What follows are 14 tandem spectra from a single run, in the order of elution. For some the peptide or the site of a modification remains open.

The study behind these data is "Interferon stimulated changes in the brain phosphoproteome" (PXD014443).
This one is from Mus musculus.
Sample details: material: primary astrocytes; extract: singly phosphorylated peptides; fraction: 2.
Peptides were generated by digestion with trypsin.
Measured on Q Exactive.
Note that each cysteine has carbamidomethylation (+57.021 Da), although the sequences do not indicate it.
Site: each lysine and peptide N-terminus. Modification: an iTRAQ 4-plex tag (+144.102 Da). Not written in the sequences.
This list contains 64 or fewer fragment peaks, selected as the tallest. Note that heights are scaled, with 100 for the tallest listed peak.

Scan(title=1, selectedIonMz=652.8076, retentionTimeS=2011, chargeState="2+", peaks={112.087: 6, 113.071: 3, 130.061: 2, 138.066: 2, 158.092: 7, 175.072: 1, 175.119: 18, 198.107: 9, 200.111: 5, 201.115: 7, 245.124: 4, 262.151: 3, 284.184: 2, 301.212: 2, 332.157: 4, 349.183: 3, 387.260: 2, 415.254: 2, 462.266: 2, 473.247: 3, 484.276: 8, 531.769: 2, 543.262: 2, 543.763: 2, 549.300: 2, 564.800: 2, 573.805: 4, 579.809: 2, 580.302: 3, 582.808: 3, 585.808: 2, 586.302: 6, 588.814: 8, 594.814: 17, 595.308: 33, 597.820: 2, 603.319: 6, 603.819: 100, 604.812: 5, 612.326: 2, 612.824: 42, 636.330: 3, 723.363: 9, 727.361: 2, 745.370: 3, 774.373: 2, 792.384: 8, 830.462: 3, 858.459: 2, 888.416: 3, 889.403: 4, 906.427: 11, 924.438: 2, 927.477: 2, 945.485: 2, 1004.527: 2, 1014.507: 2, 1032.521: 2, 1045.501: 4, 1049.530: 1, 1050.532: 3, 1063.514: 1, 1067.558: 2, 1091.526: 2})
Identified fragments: 112.087 imm R-NH3 | 158.092 y1-NH3 | 175.072 SS internal | 175.119 y1 | 245.124 y2-NH3 | 262.151 y2 | 301.212 b1 | 332.157 y3-NH3 | 349.183 y3 | 387.260 a2 | 415.254 b2 | 462.266 y4 | 473.247 b8-H3PO4++ | 484.276 b3-H3PO4 | 549.300 y5 | 603.819 parent-H3PO4++ | 636.330 y6 | 723.363 y7 | 745.370 b6-H3PO4 | 792.384 y8-H3PO4 | 858.459 b7-H3PO4 | 906.427 y9-H3PO4 | 945.485 b8-H3PO4 | 1032.521 b9-H3PO4
Best match: RNS(+79.97)SSSLSSR (prob. 0.98)
Formula: C44[13C]3H86N18[15N]O22P
Calculated monoisotopic mass: 1303.6003 Da
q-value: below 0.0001
Species: Mus musculus
Measured neutral mass: 1303.601 Da

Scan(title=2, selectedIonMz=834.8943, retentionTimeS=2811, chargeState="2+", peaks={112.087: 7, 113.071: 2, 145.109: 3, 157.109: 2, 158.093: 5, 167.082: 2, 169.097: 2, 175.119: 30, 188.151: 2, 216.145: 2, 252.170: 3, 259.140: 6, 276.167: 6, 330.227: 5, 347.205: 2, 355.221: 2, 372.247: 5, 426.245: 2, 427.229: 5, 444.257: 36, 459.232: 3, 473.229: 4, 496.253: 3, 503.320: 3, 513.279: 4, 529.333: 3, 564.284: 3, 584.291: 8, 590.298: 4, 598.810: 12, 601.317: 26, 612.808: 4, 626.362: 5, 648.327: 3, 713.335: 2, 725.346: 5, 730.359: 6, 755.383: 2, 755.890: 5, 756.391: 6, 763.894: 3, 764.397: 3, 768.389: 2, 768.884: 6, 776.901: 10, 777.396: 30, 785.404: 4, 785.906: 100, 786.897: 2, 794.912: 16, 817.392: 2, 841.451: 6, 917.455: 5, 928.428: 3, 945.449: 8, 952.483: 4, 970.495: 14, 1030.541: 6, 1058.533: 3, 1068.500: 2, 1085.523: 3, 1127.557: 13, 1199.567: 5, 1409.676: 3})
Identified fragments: 112.087 imm R-NH3 | 145.109 cleaved tag | 157.109 y1-H2O | 158.093 y1-NH3 | 169.097 PA internal | 175.119 y1 | 188.151 a1 | 216.145 b1 | 259.140 y2-NH3 | 276.167 y2 | 347.205 y3 | 355.221 b2-NH3 | 372.247 b2 | 426.245 y4-H2O | 427.229 y4-NH3 | 444.257 y4 | 473.229 b7++ | 513.279 y5-H3PO4 | 564.284 b9-H3PO4++ | 584.291 b4-NH3 | 601.317 b4 | 612.808 b10-H3PO4++ | 626.362 y6-H3PO4 | 648.327 b11-H3PO4++ | 713.335 b5-NH3 | 730.359 b5 | 785.906 parent-H3PO4++ | 817.392 b6 | 841.451 y8-H3PO4 | 917.455 a7 | 928.428 b7-NH3 | 945.449 b7 | 970.495 y9-H3PO4 | 1030.541 a8 | 1058.533 b8 | 1085.523 y10-H3PO4 | 1127.557 b9-H3PO4 | 1199.567 y11-H3PO4
Best match: ARNDESQLS(+79.97)PATR (prob. 0.99)
Formula: C61[13C]3H110N22[15N]O27P
Calculated monoisotopic mass: 1667.7750 Da
Species: Mus musculus
Measured neutral mass: 1667.774 Da

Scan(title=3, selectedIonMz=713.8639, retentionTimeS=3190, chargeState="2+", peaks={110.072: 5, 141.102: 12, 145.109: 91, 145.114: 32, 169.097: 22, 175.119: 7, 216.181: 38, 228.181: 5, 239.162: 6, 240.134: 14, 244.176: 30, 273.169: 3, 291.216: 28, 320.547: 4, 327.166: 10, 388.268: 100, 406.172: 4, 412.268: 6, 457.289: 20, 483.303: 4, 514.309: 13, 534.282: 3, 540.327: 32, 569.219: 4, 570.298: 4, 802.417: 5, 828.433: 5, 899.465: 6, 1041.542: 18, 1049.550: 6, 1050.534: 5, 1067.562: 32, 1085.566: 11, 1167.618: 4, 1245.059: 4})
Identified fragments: 145.109 cleaved tag | 216.181 a1 | 240.134 PAA internal | 244.176 b1 | 291.216 y1 | 327.166 PAAS internal | 388.268 y2 | 412.268 b3 | 457.289 y3-H3PO4 | 483.303 b4 | 1085.566 y10-H3PO4
Best match: VPAASNSTS(+79.97)PK (prob. 0.90)
Formula: C52[13C]6H100N15[15N]2O22P
Calculated monoisotopic mass: 1425.7108 Da
Species: Mus musculus
Measured neutral mass: 1425.713 Da

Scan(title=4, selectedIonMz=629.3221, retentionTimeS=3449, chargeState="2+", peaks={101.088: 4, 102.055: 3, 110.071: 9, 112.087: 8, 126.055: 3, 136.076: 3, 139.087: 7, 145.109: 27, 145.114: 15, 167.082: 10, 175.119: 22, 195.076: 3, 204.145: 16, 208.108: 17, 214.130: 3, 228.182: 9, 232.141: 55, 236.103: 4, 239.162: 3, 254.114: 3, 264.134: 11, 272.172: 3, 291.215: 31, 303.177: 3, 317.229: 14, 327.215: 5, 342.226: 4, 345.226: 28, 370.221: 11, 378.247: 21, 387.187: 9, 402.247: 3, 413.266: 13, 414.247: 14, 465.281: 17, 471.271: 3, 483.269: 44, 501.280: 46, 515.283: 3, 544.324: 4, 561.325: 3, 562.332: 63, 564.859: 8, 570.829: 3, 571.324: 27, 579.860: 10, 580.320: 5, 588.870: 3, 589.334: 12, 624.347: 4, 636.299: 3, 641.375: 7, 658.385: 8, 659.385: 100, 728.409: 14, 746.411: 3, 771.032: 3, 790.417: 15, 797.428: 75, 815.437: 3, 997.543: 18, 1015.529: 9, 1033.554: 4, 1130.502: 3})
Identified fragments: 145.109 cleaved tag | 204.145 a1 | 232.141 b1 | 291.215 y1 | 317.229 a2 | 327.215 b2-H2O | 345.226 b2 | 378.247 y2 | 414.247 b3-H3PO4 | 465.281 y3 | 501.280 b4-H3PO4 | 544.324 y4-H2O | 562.332 y4 | 641.375 y5-H2O | 659.385 y5 | 728.409 y6-H2O | 746.411 y6 | 815.437 y7-H3PO4
Best match: SLS(+79.97)SPPSSK (prob. 0.60); alternatively SLSS(+79.97)PPSSK (prob. 0.40)
Positional isomers that this scan does not fully resolve.
Measured neutral mass: 1256.630 Da

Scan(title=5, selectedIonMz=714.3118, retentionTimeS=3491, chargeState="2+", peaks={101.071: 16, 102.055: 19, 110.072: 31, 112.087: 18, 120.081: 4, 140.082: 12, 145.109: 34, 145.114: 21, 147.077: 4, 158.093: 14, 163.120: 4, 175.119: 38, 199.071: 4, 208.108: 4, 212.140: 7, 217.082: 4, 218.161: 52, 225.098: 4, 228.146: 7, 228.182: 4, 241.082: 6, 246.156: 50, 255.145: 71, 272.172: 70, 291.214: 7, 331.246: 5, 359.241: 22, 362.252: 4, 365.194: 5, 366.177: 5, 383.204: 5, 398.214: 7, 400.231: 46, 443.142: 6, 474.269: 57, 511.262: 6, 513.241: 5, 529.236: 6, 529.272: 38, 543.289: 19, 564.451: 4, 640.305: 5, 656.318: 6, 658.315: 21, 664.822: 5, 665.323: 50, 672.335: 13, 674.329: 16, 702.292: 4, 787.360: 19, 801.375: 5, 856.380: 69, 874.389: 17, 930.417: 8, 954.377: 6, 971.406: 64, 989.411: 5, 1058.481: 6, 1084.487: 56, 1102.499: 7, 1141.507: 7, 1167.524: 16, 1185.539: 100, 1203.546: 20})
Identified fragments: 101.071 imm Q | 102.055 imm E | 112.087 imm R-NH3 | 145.109 cleaved tag | 158.093 y1-NH3 | 175.119 y1 | 218.161 a1 | 246.156 b1 | 255.145 y2-NH3 | 272.172 y2 | 331.246 a2 | 359.241 b2 | 383.204 y3-NH3 | 400.231 y3 | 474.269 b3 | 511.262 y4-H2O | 529.272 y4 | 543.289 b4-H3PO4 | 640.305 y5-H2O | 658.315 y5 | 665.323 parent-H3PO4++ | 672.335 b5-H3PO4 | 787.360 y6 | 801.375 b6-H3PO4 | 856.380 y7-H3PO4 | 930.417 b7-H3PO4 | 971.406 y8-H3PO4 | 1058.481 b8-H3PO4 | 1084.487 y9-H3PO4
Best match: TLDS(+79.97)EEEQPR (prob. 0.99)
Formula: C52[13C]3H91N15[15N]O26P
Calculated monoisotopic mass: 1426.6099 Da
Species: Mus musculus
Measured neutral mass: 1426.609 Da

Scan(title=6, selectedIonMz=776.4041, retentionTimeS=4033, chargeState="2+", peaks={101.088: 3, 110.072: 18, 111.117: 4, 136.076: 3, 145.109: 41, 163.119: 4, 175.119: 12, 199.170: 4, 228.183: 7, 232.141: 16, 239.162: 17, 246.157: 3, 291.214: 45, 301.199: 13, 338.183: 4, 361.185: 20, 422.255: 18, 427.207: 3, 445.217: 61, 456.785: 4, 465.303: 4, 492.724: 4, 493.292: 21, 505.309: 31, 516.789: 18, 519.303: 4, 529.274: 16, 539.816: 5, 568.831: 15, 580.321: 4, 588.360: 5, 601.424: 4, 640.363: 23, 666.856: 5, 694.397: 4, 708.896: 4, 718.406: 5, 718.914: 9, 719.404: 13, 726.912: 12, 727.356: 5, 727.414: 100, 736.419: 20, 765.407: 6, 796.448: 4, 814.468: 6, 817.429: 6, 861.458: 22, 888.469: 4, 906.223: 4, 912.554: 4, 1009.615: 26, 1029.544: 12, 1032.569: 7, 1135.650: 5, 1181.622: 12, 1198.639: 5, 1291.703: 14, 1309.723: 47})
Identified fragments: 145.109 cleaved tag | 232.141 b1 | 291.214 y1 | 422.255 y2 | 445.217 b4-H3PO4 | 456.785 y5++ | 493.292 y3 | 505.309 y6++ | 516.789 b8-H3PO4++ | 539.816 y7-H3PO4++ | 588.360 PKFA internal | 640.363 y4 | 719.404 PKFAM internal | 727.414 parent-H3PO4++ | 814.468 b6-H3PO4 | 912.554 y5 | 1009.615 y6 | 1032.569 b8-H3PO4 | 1135.650 y8-H3PO4
Best match: SSGS(+79.97)PKFAMK (prob. 0.98)
Formula: C57[13C]9H111N15[15N]3O20PS
Calculated monoisotopic mass: 1550.7893 Da
Species: Mus musculus
Measured neutral mass: 1550.794 Da

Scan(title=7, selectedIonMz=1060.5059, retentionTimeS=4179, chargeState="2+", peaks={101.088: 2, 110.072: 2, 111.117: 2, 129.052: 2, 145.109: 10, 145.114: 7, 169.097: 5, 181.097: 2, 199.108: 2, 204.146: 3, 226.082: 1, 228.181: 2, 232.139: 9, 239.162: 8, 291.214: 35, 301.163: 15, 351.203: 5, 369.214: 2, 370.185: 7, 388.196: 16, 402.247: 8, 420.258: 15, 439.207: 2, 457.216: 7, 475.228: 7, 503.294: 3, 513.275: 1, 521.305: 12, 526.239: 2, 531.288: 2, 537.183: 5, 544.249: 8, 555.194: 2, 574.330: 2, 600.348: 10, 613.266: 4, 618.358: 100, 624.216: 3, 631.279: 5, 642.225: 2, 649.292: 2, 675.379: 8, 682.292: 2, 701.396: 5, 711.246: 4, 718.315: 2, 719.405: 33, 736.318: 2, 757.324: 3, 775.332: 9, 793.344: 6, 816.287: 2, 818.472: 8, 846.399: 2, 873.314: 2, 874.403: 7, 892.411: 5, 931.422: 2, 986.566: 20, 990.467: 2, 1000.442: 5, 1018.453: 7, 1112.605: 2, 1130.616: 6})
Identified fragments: 145.109 cleaved tag | 169.097 PA internal | 181.097 TP-H2O internal | 199.108 TP internal | 204.146 a1 | 232.139 b1 | 291.214 y1 | 301.163 b2-H3PO4 | 369.214 PAVT internal | 388.196 b3-H3PO4 | 402.247 y2-H2O | 420.258 y2 | 475.228 b4-H3PO4 | 503.294 y3-H2O | 521.305 y3 | 555.194 b4-H2O | 600.348 y4-H2O | 618.358 y4 | 642.225 b5-H2O | 649.292 b6-H3PO4 | 701.396 y5-H2O | 719.405 y5 | 736.318 b7-H3PO4 | 793.344 b8-H3PO4 | 816.287 b7-H2O | 818.472 y6 | 873.314 b8-H2O | 892.411 b9-H3PO4 | 986.566 y8 | 1112.605 y10-H2O | 1130.616 y10
Best match: SS(+79.97)SSSSSGVGSPAVTPTEK (prob. 0.70); alternatively SSS(+79.97)SSSSGVGSPAVTPTEK (prob. 0.20); alternatively SSSS(+79.97)SSSGVGSPAVTPTEK (prob. 0.05)
Positional isomers that this scan does not fully resolve.
Species: Mus musculus
Measured neutral mass: 2118.997 Da

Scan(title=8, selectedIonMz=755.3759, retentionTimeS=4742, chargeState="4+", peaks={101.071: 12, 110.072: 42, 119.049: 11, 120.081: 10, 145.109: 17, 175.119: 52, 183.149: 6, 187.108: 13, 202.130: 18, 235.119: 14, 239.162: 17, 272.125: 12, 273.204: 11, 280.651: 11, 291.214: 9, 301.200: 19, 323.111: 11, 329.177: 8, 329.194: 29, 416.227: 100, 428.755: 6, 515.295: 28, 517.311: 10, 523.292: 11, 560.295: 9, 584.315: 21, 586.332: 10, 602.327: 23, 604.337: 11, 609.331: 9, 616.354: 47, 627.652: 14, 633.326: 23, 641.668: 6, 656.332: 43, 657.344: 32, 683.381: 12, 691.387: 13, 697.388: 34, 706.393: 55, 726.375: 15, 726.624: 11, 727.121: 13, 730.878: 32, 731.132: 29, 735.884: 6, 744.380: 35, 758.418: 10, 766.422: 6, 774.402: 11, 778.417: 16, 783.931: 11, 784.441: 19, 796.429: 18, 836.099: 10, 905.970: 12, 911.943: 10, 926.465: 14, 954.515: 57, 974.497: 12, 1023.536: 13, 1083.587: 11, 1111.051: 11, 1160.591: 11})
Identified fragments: 101.071 imm Q | 110.072 imm H | 120.081 imm F | 145.109 cleaved tag | 175.119 y1 | 187.108 VS internal | 202.130 b1 | 235.119 PH internal | 273.204 a2 | 280.651 y4++ | 301.200 b2 | 329.177 y5++ | 416.227 b3 | 515.295 b4 | 560.295 y4 | 584.315 b5-H2O | 602.327 b5 | 633.326 b15+++ | 657.344 y5 | 683.381 b6-H2O | 726.375 y6-H2O | 730.878 parent-H3PO4++++ | 731.132 parent-H3PO4++++ isotope | 744.380 y6 | 758.418 b7 | 783.931 y12-H3PO4++ | 905.970 y14-H3PO4++ | 954.515 y8 | 974.497 y15-H3PO4++ | 1023.536 y9-H3PO4
Best match: GVDVSVGSQHEDRKDS(+79.97)PISPHFTR (prob. 0.99)
Formula: C120[13C]6H201N38[15N]2O44P
Calculated monoisotopic mass: 3017.4600 Da
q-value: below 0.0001
Species: Mus musculus
Measured neutral mass: 3017.474 Da

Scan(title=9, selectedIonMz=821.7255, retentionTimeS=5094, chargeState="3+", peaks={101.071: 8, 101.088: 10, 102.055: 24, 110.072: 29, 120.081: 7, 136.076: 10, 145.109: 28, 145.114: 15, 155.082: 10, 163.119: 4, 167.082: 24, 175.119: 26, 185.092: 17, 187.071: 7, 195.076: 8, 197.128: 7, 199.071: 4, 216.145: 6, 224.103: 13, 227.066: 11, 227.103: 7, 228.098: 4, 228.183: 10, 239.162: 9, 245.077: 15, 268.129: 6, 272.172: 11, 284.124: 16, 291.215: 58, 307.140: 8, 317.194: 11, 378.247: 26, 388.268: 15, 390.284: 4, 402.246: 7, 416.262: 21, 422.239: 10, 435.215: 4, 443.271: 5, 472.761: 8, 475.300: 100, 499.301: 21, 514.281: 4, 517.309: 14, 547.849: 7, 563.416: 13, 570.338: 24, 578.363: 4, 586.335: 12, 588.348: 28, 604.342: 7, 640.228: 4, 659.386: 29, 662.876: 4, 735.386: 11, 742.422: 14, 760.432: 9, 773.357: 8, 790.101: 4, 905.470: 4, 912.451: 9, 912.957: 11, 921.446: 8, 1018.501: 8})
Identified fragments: 102.055 imm E | 145.109 cleaved tag | 155.082 PG internal | 167.082 SP-H2O internal | 185.092 SP internal | 187.071 GE internal | 216.145 b1 | 227.103 EP internal | 284.124 PGE internal | 291.215 y1 | 317.194 b2 | 378.247 y2 | 388.268 a3 | 416.262 b3 | 475.300 y3 | 499.301 b4-H2O | 517.309 b4 | 570.338 b5-H2O | 586.335 y4-H2O | 588.348 b5 | 604.342 y4 | 659.386 b6 | 735.386 y5 | 742.422 b7-H2O | 760.432 b7 | 921.446 y7 | 1018.501 y8
Best match: ATVTAATT(+79.97)TTGSASPGEMEPSK (prob. 0.70); alternatively ATVTAATTT(+79.97)TGSASPGEMEPSK (prob. 0.15); alternatively ATVTAATTTTGSAS(+79.97)PGEMEPSK (prob. 0.05); alternatively ATVTAAT(+79.97)TTTGSASPGEMEPSK (prob. 0.05)
Positional isomers that this scan does not fully resolve.
Species: Mus musculus
Measured neutral mass: 2462.155 Da

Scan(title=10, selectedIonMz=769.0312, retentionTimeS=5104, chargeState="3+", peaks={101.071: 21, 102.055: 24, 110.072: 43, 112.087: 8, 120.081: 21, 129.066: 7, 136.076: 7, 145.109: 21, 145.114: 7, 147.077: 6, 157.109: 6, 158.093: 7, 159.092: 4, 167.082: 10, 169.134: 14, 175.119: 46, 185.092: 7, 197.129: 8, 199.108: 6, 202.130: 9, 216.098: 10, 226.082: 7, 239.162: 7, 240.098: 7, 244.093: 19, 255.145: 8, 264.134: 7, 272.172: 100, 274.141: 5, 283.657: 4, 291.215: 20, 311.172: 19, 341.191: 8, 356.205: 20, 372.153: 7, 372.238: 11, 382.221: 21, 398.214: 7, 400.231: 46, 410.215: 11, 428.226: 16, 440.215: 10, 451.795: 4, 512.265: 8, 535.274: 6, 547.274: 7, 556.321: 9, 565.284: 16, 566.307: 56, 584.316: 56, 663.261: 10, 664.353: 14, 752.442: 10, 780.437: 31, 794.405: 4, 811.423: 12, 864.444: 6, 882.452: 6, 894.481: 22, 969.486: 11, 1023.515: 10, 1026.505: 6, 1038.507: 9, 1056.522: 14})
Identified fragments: 101.071 imm Q | 102.055 imm E | 110.072 imm H | 112.087 imm R-NH3 | 120.081 imm F | 145.109 cleaved tag | 157.109 y1-H2O | 158.093 y1-NH3 | 167.082 PS-H2O internal | 169.134 PV-CO internal | 175.119 y1 | 185.092 PS internal | 197.129 PV internal | 199.108 PT internal | 202.130 b1 | 216.098 QS internal | 226.082 NE-H2O internal | 244.093 NE internal | 255.145 y2-NH3 | 272.172 y2 | 311.172 PVN internal | 341.191 y3-H3PO4 | 372.153 NEQ internal | 372.238 a3 | 382.221 b3-H2O | 400.231 b3 | 428.226 y4-H3PO4 | 440.215 PVNE internal | 556.321 a5 | 565.284 y5-H3PO4 | 566.307 b5-H2O | 584.316 b5 | 663.261 y5 | 664.353 y6-H3PO4 | 752.442 a7 | 780.437 b7 | 811.423 y7-H3PO4 | 882.452 y8-H3PO4 | 894.481 b8 | 969.486 y9-H3PO4 | 1023.515 b9 | 1056.522 y10-H3PO4
Best match: GPTPSPVNEQSSAFVHSS(+79.97)PR (prob. 0.90); alternatively GPTPSPVNEQSSAFVHS(+79.97)SPR (prob. 0.10)
Positional isomers that this scan does not fully resolve.
Formula: C93[13C]3H150N28[15N]O35P
Calculated monoisotopic mass: 2304.0658 Da
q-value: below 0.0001
Species: Mus musculus
Measured neutral mass: 2304.072 Da

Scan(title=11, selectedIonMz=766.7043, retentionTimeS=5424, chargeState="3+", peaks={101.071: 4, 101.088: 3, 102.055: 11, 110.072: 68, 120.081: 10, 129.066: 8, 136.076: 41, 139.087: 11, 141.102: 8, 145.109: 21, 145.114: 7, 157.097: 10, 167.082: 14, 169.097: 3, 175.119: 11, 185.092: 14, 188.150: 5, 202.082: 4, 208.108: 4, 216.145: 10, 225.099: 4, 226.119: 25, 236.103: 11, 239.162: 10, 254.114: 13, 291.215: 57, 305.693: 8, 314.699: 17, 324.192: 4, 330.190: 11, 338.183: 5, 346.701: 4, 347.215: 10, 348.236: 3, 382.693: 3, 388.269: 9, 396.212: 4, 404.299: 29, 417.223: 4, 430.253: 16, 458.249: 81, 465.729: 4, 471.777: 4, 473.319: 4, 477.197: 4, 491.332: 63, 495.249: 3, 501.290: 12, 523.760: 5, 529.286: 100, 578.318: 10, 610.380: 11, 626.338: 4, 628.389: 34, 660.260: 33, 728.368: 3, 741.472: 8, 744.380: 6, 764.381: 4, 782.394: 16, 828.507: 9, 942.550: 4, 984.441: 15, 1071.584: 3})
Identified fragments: 101.071 imm Q | 102.055 imm E | 110.072 imm H | 136.076 imm Y | 141.102 AP-CO internal | 145.109 cleaved tag | 157.097 PS-CO internal | 167.082 PS-H2O internal | 169.097 AP internal | 185.092 PS internal | 188.150 a1 | 202.082 NS internal | 216.145 b1 | 225.099 HS internal | 291.215 y1 | 305.693 y4-H2O++ | 314.699 y4++ | 330.190 b3 | 338.183 SLH internal | 404.299 y2 | 430.253 a4 | 458.249 b4 | 471.777 y7++ | 473.319 y3-H2O | 477.197 PSYE internal | 491.332 y3 | 501.290 a5 | 529.286 b5 | 610.380 y4-H2O | 626.338 b6 | 628.389 y4 | 741.472 y5 | 744.380 y12-H3PO4++ | 782.394 b8-H3PO4 | 828.507 y6 | 942.550 y7 | 1071.584 y8
Best match: AGGQAPSS(+79.97)PSYENSLHSLK (prob. 0.85); alternatively AGGQAPSSPS(+79.97)YENSLHSLK (prob. 0.10); alternatively AGGQAPS(+79.97)SPSYENSLHSLK (prob. 0.05)
Positional isomers that this scan does not fully resolve.
Formula: C90[13C]6H153N26[15N]2O35P
Calculated monoisotopic mass: 2297.0933 Da
Species: Mus musculus
Measured neutral mass: 2297.091 Da

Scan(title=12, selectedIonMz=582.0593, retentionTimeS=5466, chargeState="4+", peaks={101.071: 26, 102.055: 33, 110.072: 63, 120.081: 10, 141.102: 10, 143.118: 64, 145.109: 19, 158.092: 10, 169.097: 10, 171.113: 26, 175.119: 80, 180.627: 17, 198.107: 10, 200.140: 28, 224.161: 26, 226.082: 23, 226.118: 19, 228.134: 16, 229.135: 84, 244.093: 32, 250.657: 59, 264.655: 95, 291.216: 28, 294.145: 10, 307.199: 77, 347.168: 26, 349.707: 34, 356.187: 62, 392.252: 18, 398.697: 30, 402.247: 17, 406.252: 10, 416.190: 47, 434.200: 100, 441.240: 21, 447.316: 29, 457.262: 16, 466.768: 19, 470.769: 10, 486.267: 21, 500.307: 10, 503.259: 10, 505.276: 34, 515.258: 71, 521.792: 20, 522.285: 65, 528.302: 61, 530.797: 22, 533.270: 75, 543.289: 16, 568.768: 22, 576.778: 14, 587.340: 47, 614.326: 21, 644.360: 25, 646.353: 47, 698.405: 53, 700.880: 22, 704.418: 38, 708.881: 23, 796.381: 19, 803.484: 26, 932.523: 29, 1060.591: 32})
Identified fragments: 101.071 imm Q | 102.055 imm E | 143.118 IG-CO internal | 145.109 cleaved tag | 158.092 y1-NH3 | 171.113 IG internal | 175.119 y1 | 200.140 NI-CO internal | 224.161 y2++ | 226.082 EN-H2O internal | 228.134 NI internal | 229.135 b3-H3PO4++ | 244.093 EN internal | 264.655 b4-H3PO4++ | 349.707 b6-H3PO4++ | 398.697 b6++ | 402.247 y5++ | 406.252 b7-H3PO4++ | 447.316 y2 | 457.262 b3-H3PO4 | 466.768 y6++ | 470.769 b8-H3PO4++ | 521.792 y7-H2O++ | 522.285 y7-NH3++ | 528.302 b4-H3PO4 | 530.797 y7++ | 576.778 b9++ | 587.340 y8++ | 644.360 y9++ | 698.405 b6-H3PO4 | 704.418 y4 | 708.881 y10++ | 796.381 b6 | 803.484 y5 | 932.523 y6 | 1060.591 y7
Best match: RSS(+79.97)AIGIENIQEVQEKR (prob. 0.75); alternatively RS(+79.97)SAIGIENIQEVQEKR (prob. 0.25)
Positional isomers that this scan does not fully resolve.
Species: Mus musculus
Measured neutral mass: 2324.208 Da

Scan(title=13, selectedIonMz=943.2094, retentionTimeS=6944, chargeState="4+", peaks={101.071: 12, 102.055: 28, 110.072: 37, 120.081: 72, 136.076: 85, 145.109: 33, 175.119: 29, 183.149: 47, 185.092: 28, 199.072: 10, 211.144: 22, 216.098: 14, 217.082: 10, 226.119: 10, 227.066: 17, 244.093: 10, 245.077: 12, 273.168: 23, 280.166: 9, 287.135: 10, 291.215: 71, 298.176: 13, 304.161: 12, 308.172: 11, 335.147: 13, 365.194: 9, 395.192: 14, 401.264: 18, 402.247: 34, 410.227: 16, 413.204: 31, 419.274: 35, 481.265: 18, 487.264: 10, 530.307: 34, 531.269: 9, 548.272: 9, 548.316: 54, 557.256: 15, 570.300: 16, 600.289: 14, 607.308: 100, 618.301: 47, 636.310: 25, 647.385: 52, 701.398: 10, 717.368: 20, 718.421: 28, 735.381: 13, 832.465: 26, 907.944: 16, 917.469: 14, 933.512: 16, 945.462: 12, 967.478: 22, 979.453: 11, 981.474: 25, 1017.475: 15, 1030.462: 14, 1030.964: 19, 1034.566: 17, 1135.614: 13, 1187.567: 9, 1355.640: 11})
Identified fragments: 101.071 imm Q | 102.055 imm E | 110.072 imm H | 120.081 imm F | 136.076 imm Y | 145.109 cleaved tag | 183.149 PI-CO internal | 199.072 TD-H2O internal | 211.144 PI internal | 216.098 TN internal | 217.082 TD internal | 273.168 b1 | 280.166 PIS-H2O internal | 287.135 TNA internal | 291.215 y1 | 298.176 PIS internal | 304.161 b5-H3PO4++ | 401.264 y2-H2O | 402.247 y2-NH3 | 410.227 b2 | 413.204 PISD internal | 419.274 y2 | 481.265 b3 | 530.307 y3-H2O | 548.316 y3 | 607.308 b5-H3PO4 | 647.385 y4 | 701.398 y5-NH3 | 718.421 y5 | 832.465 y6 | 907.944 b17-H3PO4++ | 933.512 y7 | 981.474 b18-H3PO4++ | 1030.462 b18++ | 1030.964 b18++ isotope | 1034.566 y8 | 1135.614 y9 | 1187.567 b22-H3PO4++
Best match: QHAGS(+79.97)PPTDMRPAPTSGFPISDYTTTNAVEQK (prob. 0.90)
Formula: C154[13C]6H250N43[15N]2O56PS
Calculated monoisotopic mass: 3768.7698 Da
Species: Mus musculus
Measured neutral mass: 3768.808 Da

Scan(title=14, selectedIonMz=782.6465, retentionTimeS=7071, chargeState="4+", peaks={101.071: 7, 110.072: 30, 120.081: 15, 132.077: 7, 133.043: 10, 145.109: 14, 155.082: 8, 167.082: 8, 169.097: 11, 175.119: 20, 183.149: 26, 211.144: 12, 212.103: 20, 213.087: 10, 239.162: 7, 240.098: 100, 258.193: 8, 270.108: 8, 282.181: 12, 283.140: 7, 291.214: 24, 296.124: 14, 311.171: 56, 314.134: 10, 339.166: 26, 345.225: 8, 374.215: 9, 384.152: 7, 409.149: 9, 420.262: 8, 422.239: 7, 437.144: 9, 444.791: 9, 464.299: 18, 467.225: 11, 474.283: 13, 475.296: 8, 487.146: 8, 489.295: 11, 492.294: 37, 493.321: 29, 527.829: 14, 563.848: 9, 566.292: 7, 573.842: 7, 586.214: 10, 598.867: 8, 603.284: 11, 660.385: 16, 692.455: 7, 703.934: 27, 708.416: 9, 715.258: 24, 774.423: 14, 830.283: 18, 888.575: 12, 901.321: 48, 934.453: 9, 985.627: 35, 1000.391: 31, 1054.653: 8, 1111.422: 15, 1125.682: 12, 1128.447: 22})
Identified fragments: 120.081 imm F | 133.043 imm C(cam) | 145.109 cleaved tag | 258.193 b1 | 282.181 API internal | 283.140 PAN internal | 291.214 y1 | 296.124 PDT-H2O internal | 314.134 PDT internal | 345.225 b2 | 420.262 y2 | 444.791 y5++ | 464.299 a3 | 474.283 b3-H2O | 492.294 b3 | 493.321 y6++ | 527.829 y7-H3PO4++ | 598.867 y9-H3PO4++ | 660.385 b5 | 692.455 y3 | 703.934 y11-H3PO4++ | 774.423 b6 | 888.575 y5 | 934.453 b7 | 985.627 y6 | 1054.653 y7-H3PO4 | 1125.682 y8-H3PO4
Best match: ISFPANCPDTM(+15.99)ASAPIAAS(+79.97)PPVKEK (prob. 0.99)
Formula: C126[13C]9H220N32[15N]3O43PS2
Calculated monoisotopic mass: 3126.5496 Da
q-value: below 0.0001
Species: Mus musculus
Measured neutral mass: 3126.557 Da